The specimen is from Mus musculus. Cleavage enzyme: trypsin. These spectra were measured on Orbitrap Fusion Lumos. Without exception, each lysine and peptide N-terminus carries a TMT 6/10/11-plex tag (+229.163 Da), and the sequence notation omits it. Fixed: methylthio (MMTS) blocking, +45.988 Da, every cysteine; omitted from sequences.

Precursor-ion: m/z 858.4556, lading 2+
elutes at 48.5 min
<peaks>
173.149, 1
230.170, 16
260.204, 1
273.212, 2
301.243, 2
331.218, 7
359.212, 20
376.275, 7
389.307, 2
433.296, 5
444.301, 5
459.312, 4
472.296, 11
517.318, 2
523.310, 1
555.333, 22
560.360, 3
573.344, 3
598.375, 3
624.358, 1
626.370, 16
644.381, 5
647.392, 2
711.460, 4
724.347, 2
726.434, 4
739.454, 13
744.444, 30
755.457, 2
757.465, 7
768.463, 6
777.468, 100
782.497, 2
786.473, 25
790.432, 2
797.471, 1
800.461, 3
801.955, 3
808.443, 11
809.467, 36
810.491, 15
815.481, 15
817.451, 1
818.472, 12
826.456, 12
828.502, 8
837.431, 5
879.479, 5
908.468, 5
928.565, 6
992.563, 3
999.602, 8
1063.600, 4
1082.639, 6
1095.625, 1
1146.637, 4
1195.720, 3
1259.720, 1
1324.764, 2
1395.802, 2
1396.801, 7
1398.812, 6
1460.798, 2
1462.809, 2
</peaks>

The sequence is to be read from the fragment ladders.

The neutral mass of the precursor (m/z 858.4556, 2+) is 1714.897 Da.

The y ions, taken from the C-terminus, build up from water plus a proton (19.018):
y1 376.275: +357.257 = K(+229.16)
y2 523.310: +147.035 = M(+15.99)
y3 624.358: +101.048 = T
y5 808.443: +184.085 = perhaps P + S (order unknown)
y6 879.479: +71.036 = A
y7 992.563: +113.084 = L/I
y8 1063.600: +71.037 = A
Between the last y ion and the whole peptide (MH+): 652.30 = residues left unassigned

b series (read from the N-terminus; start 1.007, a proton):
b1 359.212: +358.205 = E with the terminal +229.16
b2 472.296: +113.084 = L/I
b(n) 724.347: +252.051 = residues left unassigned
b(n) 837.431: +113.084 = L/I
b(n) 908.468: +71.037 = A

Between the cleavages of b 472.296 and y 1063.600, by the precursor mass: 181.02 = T(+79.97)

The steps fix ELT[+79.9663]ALA[184.085]TM[+15.9949]K, where a mass stands for residues that they leave open. L = Leu or Ile.

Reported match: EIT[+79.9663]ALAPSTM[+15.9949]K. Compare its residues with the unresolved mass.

PS accounts for the 184.085 gap (calc. 184.085).
Whole peptide: calculated 1714.898 Da, measured 1714.897.

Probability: 99%
Labelled peaks:
230.17 intact tag
331.22 a1
359.21 b1
376.28 y1
444.30 a2
459.31 y2-CH4SO
472.30 b2
523.31 y2
555.33 b3-H3PO4
560.36 y3-CH4SO
624.36 y3
626.37 b4-H3PO4
647.39 y4-CH4SO
724.35 b4
739.45 b5-H3PO4
744.44 y5-CH4SO
790.43 y5-H2O
808.44 y5
809.47 precursor-H3PO4 2+
810.49 b6-H3PO4
815.48 y6-CH4SO
826.46 precursor-CH4SO 2+
837.43 b5
879.48 y6
908.47 b6
928.57 y7-CH4SO
992.56 y7
999.60 y8-CH4SO
1063.60 y8
1095.63 b9-H3PO4
1146.64 y9-H3PO4
1259.72 y10-H3PO4